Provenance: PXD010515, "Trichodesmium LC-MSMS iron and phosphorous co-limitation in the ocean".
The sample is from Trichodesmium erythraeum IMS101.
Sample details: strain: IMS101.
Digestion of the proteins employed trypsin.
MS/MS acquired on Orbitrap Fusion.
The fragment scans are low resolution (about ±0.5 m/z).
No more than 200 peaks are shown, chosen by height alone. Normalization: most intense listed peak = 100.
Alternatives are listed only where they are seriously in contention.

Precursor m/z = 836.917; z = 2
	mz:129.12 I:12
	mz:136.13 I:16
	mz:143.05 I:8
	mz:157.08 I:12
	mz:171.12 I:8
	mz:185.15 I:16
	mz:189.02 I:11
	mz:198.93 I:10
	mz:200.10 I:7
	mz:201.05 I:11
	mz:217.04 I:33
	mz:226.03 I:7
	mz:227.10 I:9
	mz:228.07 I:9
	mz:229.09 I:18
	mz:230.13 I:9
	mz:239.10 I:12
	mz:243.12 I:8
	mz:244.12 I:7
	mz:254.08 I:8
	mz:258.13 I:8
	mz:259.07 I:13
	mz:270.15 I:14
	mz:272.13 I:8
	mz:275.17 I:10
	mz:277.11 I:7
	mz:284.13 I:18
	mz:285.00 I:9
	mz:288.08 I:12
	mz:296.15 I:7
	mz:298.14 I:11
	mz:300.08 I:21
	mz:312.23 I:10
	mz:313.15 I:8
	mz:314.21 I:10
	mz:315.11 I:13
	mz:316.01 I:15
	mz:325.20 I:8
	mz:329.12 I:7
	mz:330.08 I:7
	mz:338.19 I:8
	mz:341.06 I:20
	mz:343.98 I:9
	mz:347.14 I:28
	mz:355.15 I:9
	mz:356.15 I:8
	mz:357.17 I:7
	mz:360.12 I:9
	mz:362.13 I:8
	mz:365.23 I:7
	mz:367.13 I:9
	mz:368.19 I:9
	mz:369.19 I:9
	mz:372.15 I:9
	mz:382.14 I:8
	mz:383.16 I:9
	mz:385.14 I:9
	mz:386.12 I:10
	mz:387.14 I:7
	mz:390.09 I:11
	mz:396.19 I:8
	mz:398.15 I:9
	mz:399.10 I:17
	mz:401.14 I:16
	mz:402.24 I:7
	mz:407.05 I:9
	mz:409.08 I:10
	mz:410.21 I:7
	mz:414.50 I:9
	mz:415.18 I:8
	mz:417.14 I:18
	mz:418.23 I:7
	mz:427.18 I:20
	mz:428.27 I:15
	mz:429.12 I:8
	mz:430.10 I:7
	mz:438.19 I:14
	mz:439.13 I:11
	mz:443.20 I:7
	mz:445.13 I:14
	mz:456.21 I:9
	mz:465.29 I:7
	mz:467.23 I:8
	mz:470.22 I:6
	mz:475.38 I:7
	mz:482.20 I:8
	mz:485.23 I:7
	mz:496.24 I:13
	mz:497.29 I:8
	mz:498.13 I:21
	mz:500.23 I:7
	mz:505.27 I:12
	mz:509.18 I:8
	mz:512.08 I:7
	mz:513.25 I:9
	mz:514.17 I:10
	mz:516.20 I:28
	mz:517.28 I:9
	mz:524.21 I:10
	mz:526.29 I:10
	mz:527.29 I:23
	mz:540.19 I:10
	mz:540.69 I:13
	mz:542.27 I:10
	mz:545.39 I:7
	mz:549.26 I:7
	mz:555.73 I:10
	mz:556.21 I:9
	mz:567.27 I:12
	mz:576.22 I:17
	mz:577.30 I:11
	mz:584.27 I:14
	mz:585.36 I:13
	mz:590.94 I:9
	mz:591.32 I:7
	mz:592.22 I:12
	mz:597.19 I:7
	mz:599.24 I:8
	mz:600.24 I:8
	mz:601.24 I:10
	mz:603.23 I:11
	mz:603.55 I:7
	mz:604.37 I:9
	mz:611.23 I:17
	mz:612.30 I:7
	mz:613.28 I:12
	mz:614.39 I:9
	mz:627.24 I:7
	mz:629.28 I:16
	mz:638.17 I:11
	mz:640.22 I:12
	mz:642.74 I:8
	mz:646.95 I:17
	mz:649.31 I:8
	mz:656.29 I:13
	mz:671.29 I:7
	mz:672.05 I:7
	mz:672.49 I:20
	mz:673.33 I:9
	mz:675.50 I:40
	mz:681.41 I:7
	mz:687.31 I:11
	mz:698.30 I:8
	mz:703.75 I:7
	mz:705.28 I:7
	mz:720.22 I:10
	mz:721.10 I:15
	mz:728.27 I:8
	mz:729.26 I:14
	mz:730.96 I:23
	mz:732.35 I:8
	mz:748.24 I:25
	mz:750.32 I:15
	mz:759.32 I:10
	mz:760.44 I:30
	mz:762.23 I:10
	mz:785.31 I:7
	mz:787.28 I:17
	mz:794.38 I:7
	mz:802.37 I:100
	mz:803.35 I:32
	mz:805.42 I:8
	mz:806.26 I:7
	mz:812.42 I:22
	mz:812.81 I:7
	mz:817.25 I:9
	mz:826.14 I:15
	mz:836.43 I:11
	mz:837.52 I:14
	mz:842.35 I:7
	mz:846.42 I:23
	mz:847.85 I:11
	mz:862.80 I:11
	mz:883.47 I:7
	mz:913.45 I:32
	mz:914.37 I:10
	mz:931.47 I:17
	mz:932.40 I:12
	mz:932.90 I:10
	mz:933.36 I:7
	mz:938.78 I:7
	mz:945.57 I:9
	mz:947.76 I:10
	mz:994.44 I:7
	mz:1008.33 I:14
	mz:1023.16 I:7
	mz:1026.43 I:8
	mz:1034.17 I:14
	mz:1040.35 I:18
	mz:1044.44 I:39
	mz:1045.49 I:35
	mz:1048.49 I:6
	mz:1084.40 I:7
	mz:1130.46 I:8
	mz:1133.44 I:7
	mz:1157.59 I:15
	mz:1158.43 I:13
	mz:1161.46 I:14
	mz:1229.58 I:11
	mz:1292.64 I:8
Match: SEVEALLEPEASAAEK
Confidence: almost certain, 99%
Modified residues: none
Chemical formula: C71H117N17O29
Theoretical neutral mass: 1671.8203 Da
Cleavages seen: 11 of 15
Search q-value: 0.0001
Species: Trichodesmium erythraeum
Order not fixed by the main ion series: S1-E2, V3-E4, A14-K16
Peak assignments:
a2	189.02
b2	217.04
y2-18	258.13
y2-17	259.07
a3	288.08
b3-18	298.14
y3-18	329.12
y3	347.14
y4-17	401.14
a4	417.14
y4	418.23
b4-18	427.18
b4	445.13
b5-18	498.13
y5	505.27
b5	516.20
b5 iso1	517.28
y6	576.22
b6-18	611.23
b6	629.28
y7-18	687.31
y7	705.28
y8-17	785.31
y8	802.37
y8 iso1	803.35
y9	931.47
y9 iso1	932.40
y10-18	1026.43
y10	1044.44
y11	1157.59
y11 iso1	1158.43